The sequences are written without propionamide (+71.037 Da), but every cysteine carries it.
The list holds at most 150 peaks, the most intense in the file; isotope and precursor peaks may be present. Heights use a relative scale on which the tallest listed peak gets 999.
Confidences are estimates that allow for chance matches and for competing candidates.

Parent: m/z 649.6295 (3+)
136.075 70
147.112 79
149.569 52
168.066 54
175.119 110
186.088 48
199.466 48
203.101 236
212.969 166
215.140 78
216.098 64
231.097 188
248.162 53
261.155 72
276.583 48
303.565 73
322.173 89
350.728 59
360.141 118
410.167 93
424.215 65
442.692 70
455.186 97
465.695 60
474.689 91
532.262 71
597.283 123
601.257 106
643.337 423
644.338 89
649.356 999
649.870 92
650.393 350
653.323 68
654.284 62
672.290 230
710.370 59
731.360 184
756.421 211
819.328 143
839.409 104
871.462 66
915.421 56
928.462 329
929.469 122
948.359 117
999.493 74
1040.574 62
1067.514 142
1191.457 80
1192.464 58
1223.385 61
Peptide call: REEGEAM(ox)EAGDLPEELR
Conf.: 99%
Runners-up: n/a
PTMs: oxidation on M7
Molecular formula: C78H127N23O33S
Calculated mass: 1945.8687 Da
Precursor error: -1.1 ppm
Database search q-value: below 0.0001
From protein: Tyrosine-protein phosphatase non-receptor type 23 (PTPN23, E1BIU7)
Order not shown by the fragments: R1-E5, G10-D11, P13-L16
Annotation: y1 at 175.119 | y5^2+ at 322.173 | b7^2+ at 410.167 | b4-17 at 455.186 | b8^2+ at 474.689 | b5 at 601.257 | y5 at 643.337 | y5 M+1 at 644.338 | b6-18 at 654.284 | b6 at 672.290 | y6 at 756.421 | b7 at 819.328 | y8 at 928.462 | y8 M+1 at 929.469 | b8 at 948.359 | y9 at 999.493 | b11 at 1191.457 | b11 M+1 at 1192.464

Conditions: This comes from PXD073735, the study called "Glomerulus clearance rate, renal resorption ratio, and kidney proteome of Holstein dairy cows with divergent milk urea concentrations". The sample was obtained from Bos taurus. Recorded for this sample: strain: German Holstein; material: kidney cortex and medulla; medium: total mixed ration, 15% crude protein. The digesting enzyme was trypsin. MS instrument: Q Exactive HF.